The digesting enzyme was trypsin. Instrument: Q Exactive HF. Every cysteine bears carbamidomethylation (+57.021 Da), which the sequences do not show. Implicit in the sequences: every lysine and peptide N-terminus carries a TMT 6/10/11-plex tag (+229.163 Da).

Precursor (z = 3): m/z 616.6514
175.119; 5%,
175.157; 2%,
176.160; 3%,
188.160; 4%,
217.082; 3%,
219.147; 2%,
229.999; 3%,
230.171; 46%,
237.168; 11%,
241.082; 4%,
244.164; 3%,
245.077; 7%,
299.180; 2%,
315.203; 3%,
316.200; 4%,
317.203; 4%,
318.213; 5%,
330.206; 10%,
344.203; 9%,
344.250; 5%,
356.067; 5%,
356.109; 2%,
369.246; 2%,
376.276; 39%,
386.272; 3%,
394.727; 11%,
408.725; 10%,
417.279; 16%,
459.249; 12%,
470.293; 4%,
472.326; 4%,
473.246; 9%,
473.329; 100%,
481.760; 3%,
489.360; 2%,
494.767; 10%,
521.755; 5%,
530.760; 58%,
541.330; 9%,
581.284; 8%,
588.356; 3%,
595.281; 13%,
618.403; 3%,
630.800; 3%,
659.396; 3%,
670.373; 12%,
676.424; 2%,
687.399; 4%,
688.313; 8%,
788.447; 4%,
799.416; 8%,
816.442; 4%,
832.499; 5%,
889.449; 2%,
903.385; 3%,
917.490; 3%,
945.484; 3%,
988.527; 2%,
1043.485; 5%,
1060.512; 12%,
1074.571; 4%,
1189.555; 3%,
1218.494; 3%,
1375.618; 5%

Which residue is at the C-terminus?
Lysine, K.

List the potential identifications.
RTAEEEDEADPK
Reliability: firm
Also possible: nothing close

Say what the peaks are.
internal-ED-CO at 217.082, cleaved tag at 230.171, y2++ at 237.168, b2++ at 244.164, internal-ED at 245.077, b4++ at 344.203, y1+ at 376.276, b1+ at 386.272, b5++ at 408.725, b2-NH3+ at 470.293, b6++ at 473.246, y2+ at 473.329, b7-H2O++ at 521.755, b7++ at 530.760, b3-NH3+ at 541.330, y8++ at 581.284, y3+ at 588.356, b8++ at 595.281, b9++ at 630.800, y4+ at 659.396, b4-NH3+ at 670.373, b4+ at 687.399, b10++ at 688.313, a5+ at 788.447, b5-NH3+ at 799.416, b5+ at 816.442, a6+ at 917.490, b6+ at 945.484, b7-NH3+ at 1043.485, b7+ at 1060.512, b8+ at 1189.555, b10+ at 1375.618

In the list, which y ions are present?
y1, y2, y3, y4 and y8.

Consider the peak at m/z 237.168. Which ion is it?
The ion observed at m/z 237.168 is y2++. It represents the last 2 residues (PK), charge 2+.